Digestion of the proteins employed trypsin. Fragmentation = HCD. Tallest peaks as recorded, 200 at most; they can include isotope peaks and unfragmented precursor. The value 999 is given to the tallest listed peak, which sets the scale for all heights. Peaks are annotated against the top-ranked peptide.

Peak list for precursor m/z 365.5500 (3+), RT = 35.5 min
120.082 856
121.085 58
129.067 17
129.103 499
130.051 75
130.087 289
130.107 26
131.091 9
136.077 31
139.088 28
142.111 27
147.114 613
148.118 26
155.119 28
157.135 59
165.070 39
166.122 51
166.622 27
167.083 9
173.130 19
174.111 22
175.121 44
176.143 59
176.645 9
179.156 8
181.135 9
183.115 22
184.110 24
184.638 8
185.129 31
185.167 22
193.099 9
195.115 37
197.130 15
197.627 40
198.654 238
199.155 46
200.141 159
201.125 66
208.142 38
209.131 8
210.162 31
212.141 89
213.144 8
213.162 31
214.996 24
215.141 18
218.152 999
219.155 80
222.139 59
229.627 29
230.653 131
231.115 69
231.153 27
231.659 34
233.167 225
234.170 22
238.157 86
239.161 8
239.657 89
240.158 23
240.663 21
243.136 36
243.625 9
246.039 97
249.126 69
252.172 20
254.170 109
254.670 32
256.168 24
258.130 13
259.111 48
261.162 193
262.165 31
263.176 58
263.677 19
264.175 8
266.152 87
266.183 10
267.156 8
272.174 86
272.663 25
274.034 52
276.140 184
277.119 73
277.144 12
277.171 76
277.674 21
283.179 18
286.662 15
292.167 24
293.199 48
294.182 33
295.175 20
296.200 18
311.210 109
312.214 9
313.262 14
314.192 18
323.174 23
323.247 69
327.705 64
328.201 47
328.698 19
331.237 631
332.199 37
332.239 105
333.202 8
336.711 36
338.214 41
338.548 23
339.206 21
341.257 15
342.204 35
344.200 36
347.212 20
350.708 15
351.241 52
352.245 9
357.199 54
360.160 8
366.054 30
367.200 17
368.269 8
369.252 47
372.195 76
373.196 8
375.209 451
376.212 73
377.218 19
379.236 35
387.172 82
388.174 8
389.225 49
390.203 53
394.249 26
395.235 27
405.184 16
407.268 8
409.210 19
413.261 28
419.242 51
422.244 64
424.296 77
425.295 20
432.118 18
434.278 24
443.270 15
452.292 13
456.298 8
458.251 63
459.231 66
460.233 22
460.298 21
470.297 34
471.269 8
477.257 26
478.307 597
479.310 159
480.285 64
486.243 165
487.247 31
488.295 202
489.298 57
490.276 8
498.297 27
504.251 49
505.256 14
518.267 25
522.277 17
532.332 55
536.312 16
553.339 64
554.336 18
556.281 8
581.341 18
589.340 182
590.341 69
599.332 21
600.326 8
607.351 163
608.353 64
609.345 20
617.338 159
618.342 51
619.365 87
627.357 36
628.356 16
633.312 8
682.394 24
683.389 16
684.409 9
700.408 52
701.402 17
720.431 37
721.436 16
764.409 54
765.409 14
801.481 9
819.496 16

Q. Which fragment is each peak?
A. 147.114: y1 +K, 218.152: y2 +A, 331.237: y3 +L, 166.122: y3^2, 478.307: y4 +F, 239.657: y4^2, 607.351: y5 +E, 720.431: y6 +L, 276.140: b2 +M(ox)K, 375.209: b3 +V, 488.295: b4 +L, 617.338: b5 +E, 764.409: b6 +F, 129.103: y1-H2O, 130.087: y1-NH3, 200.141: y2-H2O, 201.125: y2-NH3, 460.298: y4-H2O, 589.340: y5-H2O, 295.175: y5-H2O^2, 212.141: b2-CH4SO, 258.130: b2-H2O, 259.111: b2-NH3, 311.210: b3-CH4SO, 357.199: b3-H2O, 424.296: b4-CH4SO, 471.269: b4-NH3, 553.339: b5-CH4SO, 599.332: b5-H2O, 700.408: b6-CH4SO, 347.212: a3, 157.135: int LA-CO, 185.129: int LA, 185.167: int VL-CO, 213.162: int VL, 215.141: int LE-CO, 233.167: int FL-CO, 243.136: int LE, 249.126: int EF-CO, 261.162: int FL, 277.119: int EF, 332.199: int FLA, 341.257: int KVL, 342.204: int VLE, 372.195: int LEF-H2O, 390.203: int LEF, 120.082: immonium F, 121.085: immonium F isotope, 130.107: y1-H2O isotope, 131.091: y1-NH3 isotope, 148.118: y1 isotope, 213.144: b2-CH4SO isotope, 219.155: y2 isotope, 234.170: int FL-CO isotope, 240.158: y4^2 isotope, 262.165: int FL isotope, 277.144: b2 isotope, 312.214: b3-CH4SO isotope, 332.239: y3 isotope, 333.202: int FLA isotope, 373.196: int LEF-H2O isotope, 376.212: b3 isotope, 377.218: b3 2nd isotope, 479.310: y4 isotope, 489.298: b4 isotope, 590.341: y5-H2O isotope, 608.353: y5 isotope, 618.342: b5 isotope, 721.436: y6 isotope, 765.409: b6 isotope

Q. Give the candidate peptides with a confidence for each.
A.
- M(ox)KVLEFLAK 99%